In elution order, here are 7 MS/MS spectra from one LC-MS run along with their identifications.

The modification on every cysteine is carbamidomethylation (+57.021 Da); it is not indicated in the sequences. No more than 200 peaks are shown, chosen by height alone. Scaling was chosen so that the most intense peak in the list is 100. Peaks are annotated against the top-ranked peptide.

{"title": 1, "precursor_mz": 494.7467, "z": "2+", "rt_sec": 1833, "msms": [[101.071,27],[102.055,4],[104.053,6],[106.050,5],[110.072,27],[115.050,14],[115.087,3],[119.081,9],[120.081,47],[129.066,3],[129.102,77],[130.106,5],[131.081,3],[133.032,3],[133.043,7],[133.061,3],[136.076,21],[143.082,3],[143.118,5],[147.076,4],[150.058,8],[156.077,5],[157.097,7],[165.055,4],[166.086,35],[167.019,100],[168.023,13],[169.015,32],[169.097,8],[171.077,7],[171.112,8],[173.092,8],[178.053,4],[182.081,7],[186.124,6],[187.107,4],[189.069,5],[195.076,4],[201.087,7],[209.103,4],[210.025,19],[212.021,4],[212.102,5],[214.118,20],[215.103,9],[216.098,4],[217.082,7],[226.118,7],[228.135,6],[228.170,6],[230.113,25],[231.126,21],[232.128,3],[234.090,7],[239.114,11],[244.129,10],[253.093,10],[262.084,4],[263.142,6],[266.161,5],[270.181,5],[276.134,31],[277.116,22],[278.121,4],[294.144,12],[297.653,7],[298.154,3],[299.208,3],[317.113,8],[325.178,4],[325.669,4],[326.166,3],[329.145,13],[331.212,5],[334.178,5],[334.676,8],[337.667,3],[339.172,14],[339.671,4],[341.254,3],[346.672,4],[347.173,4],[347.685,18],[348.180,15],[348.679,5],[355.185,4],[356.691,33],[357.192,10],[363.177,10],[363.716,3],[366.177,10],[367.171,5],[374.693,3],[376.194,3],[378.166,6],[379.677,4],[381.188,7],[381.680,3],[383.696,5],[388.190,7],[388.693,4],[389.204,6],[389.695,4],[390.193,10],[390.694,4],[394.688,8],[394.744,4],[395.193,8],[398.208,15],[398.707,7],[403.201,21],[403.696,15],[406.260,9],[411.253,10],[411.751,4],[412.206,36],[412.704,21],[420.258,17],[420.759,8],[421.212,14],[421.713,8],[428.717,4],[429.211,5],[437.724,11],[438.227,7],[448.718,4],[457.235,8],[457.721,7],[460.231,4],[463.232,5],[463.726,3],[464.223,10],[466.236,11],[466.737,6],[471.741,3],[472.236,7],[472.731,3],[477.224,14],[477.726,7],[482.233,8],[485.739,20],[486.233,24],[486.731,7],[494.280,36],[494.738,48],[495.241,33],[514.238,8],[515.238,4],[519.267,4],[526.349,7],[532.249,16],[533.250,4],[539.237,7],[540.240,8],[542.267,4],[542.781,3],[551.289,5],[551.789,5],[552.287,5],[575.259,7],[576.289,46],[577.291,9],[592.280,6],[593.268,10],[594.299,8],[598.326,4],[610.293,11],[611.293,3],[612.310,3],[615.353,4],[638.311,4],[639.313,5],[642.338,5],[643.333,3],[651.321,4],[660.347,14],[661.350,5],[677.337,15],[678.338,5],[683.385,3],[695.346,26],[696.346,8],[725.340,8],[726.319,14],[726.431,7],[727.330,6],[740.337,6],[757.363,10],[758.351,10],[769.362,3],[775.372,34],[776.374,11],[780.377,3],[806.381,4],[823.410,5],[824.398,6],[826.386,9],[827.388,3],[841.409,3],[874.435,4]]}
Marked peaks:
internal-GV-CO: 129.102
imm(F): 120.081
b6-H2O: 576.289
b8^2: 412.206
y1: 166.086
y6: 775.372
y2-H2O: 276.134
imm(H): 110.072
imm(Q): 101.071
b7: 695.346
internal-TQ: 230.113
prec-NH3^2: 486.233
y2-NH3: 277.116
b8^2 isotope: 412.704
b8-H2O^2: 403.201
prec-H2O^2: 485.739
b3: 214.118
y4: 532.249
b7-H2O: 677.337
b8-NH3^2: 403.696
b7^2: 348.180
y5: 660.347
b2: 115.050
b7-H2O^2: 339.172
b4: 329.145
y2: 294.144
y8^2: 466.236
internal-HT: 239.114
y6 isotope: 776.374
y7^2: 437.724
y6-H2O: 757.363
y6-NH3: 758.351
internal-DK: 244.129
b6-H2O isotope: 577.291
internal-VD: 215.103
y3: 395.193
b5: 457.235
b7 isotope: 696.346
y4-H2O: 514.238
b6: 594.299
internal-DKHT: 482.233
b6^2: 297.653
internal-GV: 157.097
internal-DKH: 381.188
y6^2: 388.190
y7^2 isotope: 438.227
prec-NH3^2 isotope: 486.731
y8-NH3^2: 457.721
a3: 186.124
y8^2 isotope: 466.737
y3-NH3: 378.166
internal-HTQ: 367.171
internal-GV-CO isotope: 130.106
b8: 823.410
y7-NH3^2: 429.211
b7-H2O isotope: 678.338
internal-TQ-H2O: 212.102
y5 isotope: 661.350
y5-H2O: 642.338
b7^2 isotope: 348.679
internal-KH: 266.161
y6-NH3^2: 379.677
b7-H2O^2 isotope: 339.671
y4 isotope: 533.250
y6^2 isotope: 388.693
y2-NH3 isotope: 278.121
internal-VD-CO: 187.107
y4-H2O isotope: 515.238
b8-NH3: 806.381
y7-H2O^2: 428.717
y7: 874.435
b6^2 isotope: 298.154
Interpretation: GGVDKHTQF - very strong
Likely also present: CTSVGRCF (2+, m/z 493.71): b2 262.084, y4 539.237, y5 638.311, y6 725.340, y7 826.386

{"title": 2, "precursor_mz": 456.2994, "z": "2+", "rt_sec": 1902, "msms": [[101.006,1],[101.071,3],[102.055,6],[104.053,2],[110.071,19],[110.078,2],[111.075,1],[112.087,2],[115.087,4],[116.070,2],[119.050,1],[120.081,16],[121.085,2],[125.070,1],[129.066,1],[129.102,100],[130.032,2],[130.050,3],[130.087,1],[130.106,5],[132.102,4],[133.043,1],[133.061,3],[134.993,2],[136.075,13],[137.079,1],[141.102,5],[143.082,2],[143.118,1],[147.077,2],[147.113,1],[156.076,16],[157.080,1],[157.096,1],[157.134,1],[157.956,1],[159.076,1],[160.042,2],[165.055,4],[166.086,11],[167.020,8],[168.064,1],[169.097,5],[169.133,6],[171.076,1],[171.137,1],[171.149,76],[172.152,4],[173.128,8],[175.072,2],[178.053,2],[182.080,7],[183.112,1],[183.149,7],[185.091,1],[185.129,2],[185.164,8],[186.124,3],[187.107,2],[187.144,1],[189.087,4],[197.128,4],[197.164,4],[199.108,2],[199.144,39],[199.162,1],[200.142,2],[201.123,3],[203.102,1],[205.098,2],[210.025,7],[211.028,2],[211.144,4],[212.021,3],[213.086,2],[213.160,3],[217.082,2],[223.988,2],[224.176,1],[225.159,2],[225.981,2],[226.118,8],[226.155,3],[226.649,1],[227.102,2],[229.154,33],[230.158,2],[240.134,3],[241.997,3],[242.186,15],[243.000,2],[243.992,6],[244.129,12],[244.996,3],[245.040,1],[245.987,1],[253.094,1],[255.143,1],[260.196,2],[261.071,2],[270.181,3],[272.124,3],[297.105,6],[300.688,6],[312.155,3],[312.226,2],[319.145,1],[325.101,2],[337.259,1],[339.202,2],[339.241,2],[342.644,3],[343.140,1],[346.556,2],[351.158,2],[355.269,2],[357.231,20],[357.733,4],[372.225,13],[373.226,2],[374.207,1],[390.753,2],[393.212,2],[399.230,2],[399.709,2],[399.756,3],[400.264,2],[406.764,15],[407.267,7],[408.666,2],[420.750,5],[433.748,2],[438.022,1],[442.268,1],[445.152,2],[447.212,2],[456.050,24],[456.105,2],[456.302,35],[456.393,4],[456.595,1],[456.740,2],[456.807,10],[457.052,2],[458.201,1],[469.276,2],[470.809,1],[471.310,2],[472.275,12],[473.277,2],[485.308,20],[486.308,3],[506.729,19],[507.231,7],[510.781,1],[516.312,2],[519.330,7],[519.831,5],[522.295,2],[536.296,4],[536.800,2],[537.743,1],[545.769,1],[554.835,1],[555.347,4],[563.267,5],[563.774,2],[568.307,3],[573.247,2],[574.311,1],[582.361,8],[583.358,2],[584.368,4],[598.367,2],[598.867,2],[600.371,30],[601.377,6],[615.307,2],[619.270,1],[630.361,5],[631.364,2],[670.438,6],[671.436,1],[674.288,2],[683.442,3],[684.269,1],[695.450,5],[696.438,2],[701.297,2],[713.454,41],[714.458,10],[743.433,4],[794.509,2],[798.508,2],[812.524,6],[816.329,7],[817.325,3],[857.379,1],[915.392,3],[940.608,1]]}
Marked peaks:
a2: 171.149
y6: 713.454
b2: 199.144
prec^2: 456.302
y2: 229.154
y5: 600.371
y6^2: 357.231
internal-IKDK: 485.308
y7^2: 406.764
internal-KDK: 372.225
y4: 472.275
y6 isotope: 714.458
y5-H2O: 582.361
y7^2 isotope: 407.267
y5 isotope: 601.377
y7: 812.524
y5^2: 300.688
y6-H2O: 695.450
a2 isotope: 172.152
y2-H2O: 211.144
b5: 555.347
y6^2 isotope: 357.733
y1: 132.102
b6: 683.442
internal-IKDK isotope: 486.308
internal-KDKP: 469.276
y7-H2O: 794.509
internal-KDK isotope: 373.226
b3: 312.226
b7^2: 390.753
y4 isotope: 473.277
y2 isotope: 230.158
y3-H2O: 339.241
Interpretation: VVIKDKPL - very strong

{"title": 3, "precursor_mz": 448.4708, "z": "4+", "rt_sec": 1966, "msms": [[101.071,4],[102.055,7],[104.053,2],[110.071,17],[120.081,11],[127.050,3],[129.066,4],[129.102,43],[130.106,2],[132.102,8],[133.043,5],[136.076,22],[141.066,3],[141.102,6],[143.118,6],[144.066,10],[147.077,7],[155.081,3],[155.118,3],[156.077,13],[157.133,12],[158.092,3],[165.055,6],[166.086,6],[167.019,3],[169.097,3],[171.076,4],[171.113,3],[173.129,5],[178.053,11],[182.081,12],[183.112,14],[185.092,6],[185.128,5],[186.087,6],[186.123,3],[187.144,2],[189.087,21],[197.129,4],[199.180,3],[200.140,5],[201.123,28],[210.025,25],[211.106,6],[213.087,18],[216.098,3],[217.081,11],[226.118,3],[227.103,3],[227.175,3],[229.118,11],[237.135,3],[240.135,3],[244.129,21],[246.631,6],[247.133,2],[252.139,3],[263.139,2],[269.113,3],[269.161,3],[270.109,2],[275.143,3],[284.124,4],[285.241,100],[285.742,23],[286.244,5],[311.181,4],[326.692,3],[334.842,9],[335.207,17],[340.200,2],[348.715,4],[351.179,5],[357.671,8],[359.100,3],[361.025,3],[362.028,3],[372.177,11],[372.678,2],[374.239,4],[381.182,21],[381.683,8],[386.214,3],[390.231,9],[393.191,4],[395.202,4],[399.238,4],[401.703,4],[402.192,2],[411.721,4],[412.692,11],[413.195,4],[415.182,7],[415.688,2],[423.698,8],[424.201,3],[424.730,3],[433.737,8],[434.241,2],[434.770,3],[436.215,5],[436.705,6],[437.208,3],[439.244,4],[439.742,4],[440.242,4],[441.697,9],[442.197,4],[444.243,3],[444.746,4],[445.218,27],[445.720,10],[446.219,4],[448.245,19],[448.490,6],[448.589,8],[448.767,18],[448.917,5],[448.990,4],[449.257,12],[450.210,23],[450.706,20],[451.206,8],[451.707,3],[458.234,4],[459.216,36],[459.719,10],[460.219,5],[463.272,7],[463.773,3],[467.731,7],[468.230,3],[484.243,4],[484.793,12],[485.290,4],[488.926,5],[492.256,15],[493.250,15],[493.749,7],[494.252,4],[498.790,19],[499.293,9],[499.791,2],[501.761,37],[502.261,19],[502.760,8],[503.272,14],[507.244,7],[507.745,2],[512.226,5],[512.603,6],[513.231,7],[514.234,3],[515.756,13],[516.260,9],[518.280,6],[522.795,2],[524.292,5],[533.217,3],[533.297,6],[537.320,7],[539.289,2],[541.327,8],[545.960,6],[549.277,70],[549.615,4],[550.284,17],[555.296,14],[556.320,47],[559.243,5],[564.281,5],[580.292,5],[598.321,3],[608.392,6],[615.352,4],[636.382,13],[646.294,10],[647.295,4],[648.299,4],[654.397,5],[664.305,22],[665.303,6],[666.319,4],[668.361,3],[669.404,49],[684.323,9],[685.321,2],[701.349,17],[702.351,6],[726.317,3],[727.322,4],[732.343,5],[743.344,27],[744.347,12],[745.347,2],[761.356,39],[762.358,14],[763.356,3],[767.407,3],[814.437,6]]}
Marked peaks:
y5: 549.277
y7: 761.356
b8^2: 459.216
y7-H2O: 743.344
b8-H2O^2: 450.210
y6: 664.305
imm(Y): 136.076
a2: 189.087
y7^2: 381.182
b8-NH3^2: 450.706
y5 isotope: 550.284
y4: 492.256
y7 isotope: 762.358
b9^2: 515.756
y1: 182.081
y7-H2O isotope: 744.347
b2: 217.081
y7-H2O^2: 372.177
b8^2 isotope: 459.719
y6-H2O: 646.294
b9^2 isotope: 516.260
b7^2: 423.698
b6-H2O^2: 357.671
y7^2 isotope: 381.683
b8-NH3^2 isotope: 451.206
b7-NH3^2: 415.182
b9-NH3^2: 507.244
y6 isotope: 665.303
y4^2: 246.631
b8^2 2nd isotope: 460.219
b10^2: 564.281
imm(C(cam)): 133.043
b6: 732.343
internal-GPR: 311.181
y3: 395.202
y6-H2O isotope: 647.295
b7^2 isotope: 424.201
y5^2: 275.143
b8-NH3^2 2nd isotope: 451.707
b3-H2O: 359.100
y7 2nd isotope: 763.356
b4: 533.217
y7-H2O 2nd isotope: 745.347
b9-NH3^2 isotope: 507.745
y4^2 isotope: 247.133
b7-NH3^2 isotope: 415.688
internal-PDG: 270.109
y7-H2O^2 isotope: 372.678
Interpretation: DTCRKANAIPDGPRGY - very strong

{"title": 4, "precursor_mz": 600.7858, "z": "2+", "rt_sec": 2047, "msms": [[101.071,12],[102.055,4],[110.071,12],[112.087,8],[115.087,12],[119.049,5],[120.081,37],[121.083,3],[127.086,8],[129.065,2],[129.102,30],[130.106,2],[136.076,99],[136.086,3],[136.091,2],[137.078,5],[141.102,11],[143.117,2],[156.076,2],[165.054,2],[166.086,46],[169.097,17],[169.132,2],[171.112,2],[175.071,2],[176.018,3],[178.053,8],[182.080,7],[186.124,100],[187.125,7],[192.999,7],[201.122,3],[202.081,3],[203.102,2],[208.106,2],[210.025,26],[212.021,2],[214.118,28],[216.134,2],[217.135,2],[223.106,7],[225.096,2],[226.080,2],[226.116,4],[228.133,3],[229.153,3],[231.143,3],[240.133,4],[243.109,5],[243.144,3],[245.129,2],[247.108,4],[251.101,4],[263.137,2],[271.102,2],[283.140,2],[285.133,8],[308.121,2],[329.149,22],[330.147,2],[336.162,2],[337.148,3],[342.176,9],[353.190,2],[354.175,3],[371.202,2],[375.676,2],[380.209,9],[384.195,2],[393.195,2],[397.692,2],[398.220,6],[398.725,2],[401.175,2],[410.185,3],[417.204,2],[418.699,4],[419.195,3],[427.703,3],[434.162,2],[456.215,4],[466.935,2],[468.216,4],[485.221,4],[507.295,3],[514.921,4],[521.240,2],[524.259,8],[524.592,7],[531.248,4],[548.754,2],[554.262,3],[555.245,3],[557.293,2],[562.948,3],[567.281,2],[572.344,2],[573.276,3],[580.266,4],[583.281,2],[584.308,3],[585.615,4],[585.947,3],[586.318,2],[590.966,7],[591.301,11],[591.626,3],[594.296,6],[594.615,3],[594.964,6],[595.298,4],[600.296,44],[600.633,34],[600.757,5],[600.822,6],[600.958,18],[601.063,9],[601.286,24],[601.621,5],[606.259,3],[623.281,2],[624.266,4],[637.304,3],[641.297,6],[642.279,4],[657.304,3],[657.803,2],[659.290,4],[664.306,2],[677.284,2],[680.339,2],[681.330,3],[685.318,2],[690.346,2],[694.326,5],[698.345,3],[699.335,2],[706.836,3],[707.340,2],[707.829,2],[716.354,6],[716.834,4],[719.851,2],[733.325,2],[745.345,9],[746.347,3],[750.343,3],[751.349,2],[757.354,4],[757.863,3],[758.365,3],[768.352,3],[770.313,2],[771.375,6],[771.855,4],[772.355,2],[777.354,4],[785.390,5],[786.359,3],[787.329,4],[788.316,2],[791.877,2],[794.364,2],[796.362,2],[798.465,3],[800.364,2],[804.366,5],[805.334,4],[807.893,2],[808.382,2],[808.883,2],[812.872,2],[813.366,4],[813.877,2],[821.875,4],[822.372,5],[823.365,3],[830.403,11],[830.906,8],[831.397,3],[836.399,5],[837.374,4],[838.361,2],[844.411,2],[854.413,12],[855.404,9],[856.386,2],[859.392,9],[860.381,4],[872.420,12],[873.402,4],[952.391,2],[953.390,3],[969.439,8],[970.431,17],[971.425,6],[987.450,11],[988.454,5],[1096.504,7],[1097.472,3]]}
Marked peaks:
a2: 186.124
imm(Y): 136.076
y1: 166.086
imm(F): 120.081
b2: 214.118
y2: 329.149
y8-NH3: 970.431
imm(Q): 101.071
b8: 872.420
b8-H2O: 854.413
y8: 987.450
y7: 859.392
b3: 342.176
y6: 745.345
b8-NH3: 855.404
y8-H2O: 969.439
a2 isotope: 187.125
internal-SY-CO: 223.106
internal-QN: 243.109
y8 isotope: 988.454
b7: 785.390
imm(Y) isotope: 137.078
internal-SY: 251.101
y8-H2O^2: 485.221
b4: 456.215
b6: 698.345
b7-NH3: 768.352
b5: 584.308
internal-NK: 243.144
internal-NS: 202.081
b8-H2O^2: 427.703
b6-NH3: 681.330
y6 isotope: 746.347
internal-VQ: 228.133
imm(F) isotope: 121.083
b7-H2O^2: 384.195
b7^2: 393.195
b5-NH3: 567.281
internal-KNSS: 417.204
b6-H2O: 680.339
internal-SS: 175.071
internal-QNK: 371.202
Interpretation: NVQNKNSSYF - very strong

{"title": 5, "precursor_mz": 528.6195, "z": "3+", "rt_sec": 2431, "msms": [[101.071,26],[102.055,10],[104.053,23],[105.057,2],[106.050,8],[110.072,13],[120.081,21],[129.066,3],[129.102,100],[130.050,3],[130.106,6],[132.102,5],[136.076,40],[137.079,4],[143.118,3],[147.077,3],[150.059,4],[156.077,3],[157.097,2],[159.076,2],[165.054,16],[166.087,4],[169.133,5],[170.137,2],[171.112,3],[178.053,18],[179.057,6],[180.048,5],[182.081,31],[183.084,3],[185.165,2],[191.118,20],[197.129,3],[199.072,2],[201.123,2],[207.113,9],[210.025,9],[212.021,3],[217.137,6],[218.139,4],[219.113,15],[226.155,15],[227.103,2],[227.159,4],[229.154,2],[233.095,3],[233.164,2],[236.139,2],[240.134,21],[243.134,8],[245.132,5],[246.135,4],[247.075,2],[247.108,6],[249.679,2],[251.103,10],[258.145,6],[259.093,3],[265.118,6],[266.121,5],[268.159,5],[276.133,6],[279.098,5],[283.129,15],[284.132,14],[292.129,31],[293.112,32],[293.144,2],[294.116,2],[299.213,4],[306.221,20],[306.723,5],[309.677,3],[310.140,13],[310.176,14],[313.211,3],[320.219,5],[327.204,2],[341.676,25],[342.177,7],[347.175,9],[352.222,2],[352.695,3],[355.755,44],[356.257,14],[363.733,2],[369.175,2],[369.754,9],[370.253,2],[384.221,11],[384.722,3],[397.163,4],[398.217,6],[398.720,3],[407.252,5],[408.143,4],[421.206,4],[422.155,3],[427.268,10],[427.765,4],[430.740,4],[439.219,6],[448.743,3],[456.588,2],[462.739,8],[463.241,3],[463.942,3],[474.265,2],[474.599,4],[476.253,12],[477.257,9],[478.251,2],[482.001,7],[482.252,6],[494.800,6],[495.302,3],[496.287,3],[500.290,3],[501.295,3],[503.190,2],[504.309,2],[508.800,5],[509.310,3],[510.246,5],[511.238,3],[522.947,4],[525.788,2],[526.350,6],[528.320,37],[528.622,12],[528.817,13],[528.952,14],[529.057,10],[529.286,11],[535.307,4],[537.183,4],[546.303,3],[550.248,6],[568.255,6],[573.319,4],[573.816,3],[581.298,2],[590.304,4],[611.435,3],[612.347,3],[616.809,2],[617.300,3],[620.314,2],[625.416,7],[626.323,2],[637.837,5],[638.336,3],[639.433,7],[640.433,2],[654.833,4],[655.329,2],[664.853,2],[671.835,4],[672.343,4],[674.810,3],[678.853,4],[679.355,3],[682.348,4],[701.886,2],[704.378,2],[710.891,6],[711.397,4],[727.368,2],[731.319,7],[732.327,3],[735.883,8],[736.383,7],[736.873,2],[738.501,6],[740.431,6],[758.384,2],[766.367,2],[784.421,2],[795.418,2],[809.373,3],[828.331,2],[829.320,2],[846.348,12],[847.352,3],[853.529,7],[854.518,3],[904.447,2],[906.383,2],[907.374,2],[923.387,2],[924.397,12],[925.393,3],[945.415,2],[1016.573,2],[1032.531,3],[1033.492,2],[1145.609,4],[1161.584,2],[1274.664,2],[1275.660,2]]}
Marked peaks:
imm(Y): 136.076
y1: 182.081
imm(Q): 101.071
y2: 310.176
prec^3 isotope: 528.952
prec^3: 528.622
y6: 846.348
prec^3 2nd isotope: 529.286
imm(E): 102.055
b7^2: 427.268
b6^2: 369.754
y11^2: 735.883
b7: 853.529
b5: 639.433
y11^2 isotope: 736.383
y5: 731.319
y3: 439.219
b4: 526.350
y4-H2O: 550.248
y4: 568.255
b6: 738.501
b10^2: 637.837
b5^2: 320.219
b8^2: 508.800
y3-H2O: 421.206
prec-NH3^3: 522.947
y10^2: 671.835
b9^2: 573.319
internal-DYE: 408.143
imm(Y) isotope: 137.079
internal-DYEE: 537.183
b9: 1145.609
y1 isotope: 183.084
b10^2 isotope: 638.336
b8-NH3^2: 500.290
y6 isotope: 847.352
a5: 611.435
b4-NH3: 509.310
b9^2 isotope: 573.816
internal-YEE: 422.155
y2-NH3^2: 147.077
y5 isotope: 732.327
y11-NH3^2: 727.368
b10: 1274.664
b10 isotope: 1275.660
b5 isotope: 640.433
b8: 1016.573
y6-H2O: 828.331
b11^2: 701.886
y7: 945.415
b6^2 isotope: 370.253
y6-NH3: 829.320
y2-NH3: 293.144
Interpretation: IKRQLVDYEEKY - very strong

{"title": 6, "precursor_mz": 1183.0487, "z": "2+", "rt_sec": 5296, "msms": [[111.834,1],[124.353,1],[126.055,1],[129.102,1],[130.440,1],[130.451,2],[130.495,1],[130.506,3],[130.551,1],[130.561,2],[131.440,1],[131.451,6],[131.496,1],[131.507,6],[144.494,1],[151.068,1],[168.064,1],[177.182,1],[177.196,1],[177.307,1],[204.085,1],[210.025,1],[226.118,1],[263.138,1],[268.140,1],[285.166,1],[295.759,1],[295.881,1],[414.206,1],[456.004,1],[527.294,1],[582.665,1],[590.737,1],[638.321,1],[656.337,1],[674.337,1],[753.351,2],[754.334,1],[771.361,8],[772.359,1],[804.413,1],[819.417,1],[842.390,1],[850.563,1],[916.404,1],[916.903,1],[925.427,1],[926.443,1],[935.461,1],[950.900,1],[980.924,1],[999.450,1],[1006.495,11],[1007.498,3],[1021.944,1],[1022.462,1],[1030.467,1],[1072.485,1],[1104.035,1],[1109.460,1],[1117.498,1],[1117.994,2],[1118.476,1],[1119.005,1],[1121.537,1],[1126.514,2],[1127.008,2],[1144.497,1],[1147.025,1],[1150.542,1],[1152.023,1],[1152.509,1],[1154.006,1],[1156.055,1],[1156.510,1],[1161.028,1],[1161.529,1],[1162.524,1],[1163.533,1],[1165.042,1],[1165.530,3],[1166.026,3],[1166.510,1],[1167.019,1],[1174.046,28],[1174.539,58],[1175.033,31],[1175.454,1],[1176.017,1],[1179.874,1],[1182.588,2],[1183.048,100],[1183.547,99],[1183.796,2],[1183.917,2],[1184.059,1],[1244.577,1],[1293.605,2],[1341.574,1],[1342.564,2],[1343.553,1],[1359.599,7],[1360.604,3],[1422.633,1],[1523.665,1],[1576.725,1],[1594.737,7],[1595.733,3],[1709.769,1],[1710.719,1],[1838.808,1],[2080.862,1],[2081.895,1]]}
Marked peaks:
prec^2: 1183.048
prec^2 isotope: 1183.547
prec-NH3^2: 1174.539
prec-NH3^2 isotope: 1175.033
prec-H2O^2: 1174.046
y9: 1006.495
b6: 771.361
b12: 1359.599
y15: 1594.737
y9 isotope: 1007.498
y15 isotope: 1595.733
b12 isotope: 1360.604
b20^2 isotope: 1117.994
y12: 1293.605
b12-NH3: 1342.564
b6-H2O: 753.351
b6 isotope: 772.359
b9: 1072.485
y16: 1709.769
b6-NH3: 754.334
b20^2: 1117.498
b12-H2O: 1341.574
b5: 656.337
b2: 285.166
b16^2 isotope: 916.903
b17^2: 980.924
b18^2: 1030.467
y7: 804.413
b3: 414.206
y10: 1121.537
b2-NH3: 268.140
y13: 1422.633
b11: 1244.577
y17: 1838.808
b16^2: 916.404
y8: 935.461
b10-NH3: 1156.510
b8-H2O: 925.427
b18-NH3^2: 1021.944
y15-H2O: 1576.725
b4: 527.294
b5-H2O: 638.321
b7: 842.390
Interpretation: QRELEDATETADAMNREVSSL - strong

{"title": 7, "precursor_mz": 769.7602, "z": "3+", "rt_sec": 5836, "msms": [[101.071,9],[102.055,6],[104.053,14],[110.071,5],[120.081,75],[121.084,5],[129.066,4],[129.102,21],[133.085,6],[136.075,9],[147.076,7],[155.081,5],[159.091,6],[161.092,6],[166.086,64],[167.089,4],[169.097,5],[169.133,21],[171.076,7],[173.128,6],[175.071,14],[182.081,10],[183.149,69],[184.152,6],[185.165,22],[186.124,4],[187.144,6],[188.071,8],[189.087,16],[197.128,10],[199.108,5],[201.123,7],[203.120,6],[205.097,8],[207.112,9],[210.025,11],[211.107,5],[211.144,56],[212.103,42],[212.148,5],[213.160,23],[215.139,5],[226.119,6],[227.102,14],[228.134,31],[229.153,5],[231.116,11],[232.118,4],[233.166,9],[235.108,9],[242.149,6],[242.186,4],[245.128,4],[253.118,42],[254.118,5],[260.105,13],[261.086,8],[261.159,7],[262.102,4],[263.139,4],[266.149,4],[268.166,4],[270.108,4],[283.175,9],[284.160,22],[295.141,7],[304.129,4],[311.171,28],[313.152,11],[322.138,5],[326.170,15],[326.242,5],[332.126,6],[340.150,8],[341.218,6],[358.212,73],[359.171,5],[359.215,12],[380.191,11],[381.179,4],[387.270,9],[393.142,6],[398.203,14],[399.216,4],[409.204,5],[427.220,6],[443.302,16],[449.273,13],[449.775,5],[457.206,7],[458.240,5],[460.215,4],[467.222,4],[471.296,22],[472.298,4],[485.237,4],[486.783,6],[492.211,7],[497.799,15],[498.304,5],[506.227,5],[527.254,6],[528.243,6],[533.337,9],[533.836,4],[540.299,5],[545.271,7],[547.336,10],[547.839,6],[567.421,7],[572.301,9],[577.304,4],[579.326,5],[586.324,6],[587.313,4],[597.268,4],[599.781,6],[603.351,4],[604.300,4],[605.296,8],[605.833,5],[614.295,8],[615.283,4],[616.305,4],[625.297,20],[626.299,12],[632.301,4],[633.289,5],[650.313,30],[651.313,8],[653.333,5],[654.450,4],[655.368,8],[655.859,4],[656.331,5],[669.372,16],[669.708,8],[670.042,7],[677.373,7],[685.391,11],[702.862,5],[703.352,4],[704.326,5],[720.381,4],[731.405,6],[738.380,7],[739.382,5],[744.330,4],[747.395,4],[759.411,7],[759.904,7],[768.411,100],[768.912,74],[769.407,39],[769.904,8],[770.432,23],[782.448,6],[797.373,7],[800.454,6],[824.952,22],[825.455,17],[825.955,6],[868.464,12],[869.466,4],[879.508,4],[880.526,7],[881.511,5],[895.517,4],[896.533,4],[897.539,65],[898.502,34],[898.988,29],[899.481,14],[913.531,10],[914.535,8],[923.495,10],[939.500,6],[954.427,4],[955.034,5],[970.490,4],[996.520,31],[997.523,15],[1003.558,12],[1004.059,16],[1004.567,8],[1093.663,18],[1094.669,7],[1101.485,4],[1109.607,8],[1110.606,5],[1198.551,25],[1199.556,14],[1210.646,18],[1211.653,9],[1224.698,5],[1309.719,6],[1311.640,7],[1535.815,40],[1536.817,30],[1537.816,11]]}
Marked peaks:
imm(F): 120.081
internal-PIF: 358.212
y14: 1535.815
y9: 996.520
y14 isotope: 1536.817
y2-H2O: 213.160
b3-H2O: 284.160
y15^2: 824.952
internal-IPIF: 471.296
y11: 1210.646
y15^2 isotope: 825.455
y18^2 isotope: 1004.059
b2: 189.087
y18^3: 669.372
y9 isotope: 997.523
internal-PEV: 326.170
y7: 868.464
y18^2: 1003.558
internal-PIF isotope: 359.215
y14 2nd isotope: 1537.816
y11 isotope: 1211.653
y3: 387.270
imm(Q): 101.071
y10: 1109.607
y18^3 isotope: 669.708
y18^2 2nd isotope: 1004.567
y12^2: 655.368
b2-H2O: 171.076
y14-H2O^2: 759.411
y18^3 2nd isotope: 670.042
y6: 731.405
y8: 939.500
y15^2 2nd isotope: 825.955
y12: 1309.719
y5-NH3: 586.324
imm(E): 102.055
a2: 161.092
internal-IGA: 242.149
internal-PEVT: 427.220
imm(F) isotope: 121.084
y10 isotope: 1110.606
y17^2: 955.034
internal-PEVTI: 540.299
y11^2: 605.833
imm(H): 110.071
y5: 603.351
y7 isotope: 869.466
internal-IPIF isotope: 472.298
Interpretation: TSIPIFLPEVTIGAHQTDRVL - very strong
Likely also present: VQLPFMEDLRQY (2+, m/z 769.89): y1 182.081, b2 228.134, b3 341.218, y4 579.326, y9 1198.551, y10 1311.640

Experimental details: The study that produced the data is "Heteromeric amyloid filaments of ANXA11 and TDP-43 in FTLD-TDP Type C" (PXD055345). Organism of origin: Homo sapiens. Conditions of this sample: material: prefrontal cortex, sarkosyl-insoluble filament extract; clinical group: FTLD-TDP type C; extract: sarkosyl-insoluble, chymotrypsin digest; fraction: 2. The proteins had been digested by chymotrypsin. How were the spectra acquired? On Q Exactive Plus, using HCD.